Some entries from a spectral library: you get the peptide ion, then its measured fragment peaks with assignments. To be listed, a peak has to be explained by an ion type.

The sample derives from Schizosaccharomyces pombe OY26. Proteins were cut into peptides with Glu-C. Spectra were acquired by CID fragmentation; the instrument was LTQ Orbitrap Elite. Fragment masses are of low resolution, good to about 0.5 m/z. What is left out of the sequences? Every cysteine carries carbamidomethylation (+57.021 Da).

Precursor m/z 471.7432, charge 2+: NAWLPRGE
158.0	10	a2
159.0	16	imm. W
185.9	15	b2
344.3	9	a3 or y3-NH3
355.1	10	b3-NH3
372.2	73	b3
373.2	8	b3 iso1
379.2	13	y6++
440.2	8	y4-H2O
441.2	8	y4-NH3
485.3	19	b4
571.3	100	y5
572.3	14	y5 iso1
757.4	69	y6
758.4	11	y6 iso1
Confidence: 0.99